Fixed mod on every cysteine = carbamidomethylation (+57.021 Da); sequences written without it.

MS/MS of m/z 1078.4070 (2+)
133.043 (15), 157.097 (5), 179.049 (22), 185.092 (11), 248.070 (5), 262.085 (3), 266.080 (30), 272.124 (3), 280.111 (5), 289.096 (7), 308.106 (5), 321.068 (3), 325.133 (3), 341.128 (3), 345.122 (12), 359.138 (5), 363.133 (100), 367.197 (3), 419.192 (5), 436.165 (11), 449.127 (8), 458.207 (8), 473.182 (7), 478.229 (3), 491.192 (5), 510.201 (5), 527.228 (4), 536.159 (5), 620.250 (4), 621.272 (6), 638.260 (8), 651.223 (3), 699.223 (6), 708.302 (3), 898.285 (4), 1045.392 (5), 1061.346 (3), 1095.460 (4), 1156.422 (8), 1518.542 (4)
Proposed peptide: TTCFQPTCVYSCCQPSC (0.99)
Modified residues: only the fixed ones
Chemical formula: C86H130N24O31S5
Precursor error: +2.6 ppm
Explained intensity: 87%
Bonds covered: 9 of 16
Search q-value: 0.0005
Protein match: Keratin-associated protein 9-3 (KRTAP9-3, Q9BYQ3)
Position in protein: 142-158
Protein's organism: Homo sapiens
Precursor neutral mass: 2154.799 Da
Fragment ions: y1 = 179.049 | y2 = 266.080 | y4 = 491.192 | y5 = 651.223 | y7 = 898.285 | y8 = 1061.346 | y12 = 1518.542 | b3 = 363.133 | b4 = 510.201 | b5 = 638.260 | b9 = 1095.460 | y2-18 = 248.070 | y4-18 = 473.182 | b2-18 = 185.092 | b3-18 = 345.122 | b5-18 = 620.250 | TC internal = 262.085 | CF-28 internal = 280.111 | CQ internal = 289.096 | CF internal = 308.106 | CC internal = 321.068 | PTC-18 internal = 341.128 | PTC internal = 359.138 | CFQ internal = 436.165 | CCQ internal = 449.127 | PTCV internal = 458.207 | SCCQ internal = 536.159 | PTCVY internal = 621.272 | PTCVYS internal = 708.302 | Imm-C(cam) = 133.043

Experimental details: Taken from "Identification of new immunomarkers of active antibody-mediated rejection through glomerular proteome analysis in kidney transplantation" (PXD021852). Sample organism: Homo sapiens. The sample: material: laser-microdissected glomeruli from FFPE kidney allograft biopsy. The proteins were cleaved with trypsin. Spectra were acquired on Orbitrap Fusion Lumos.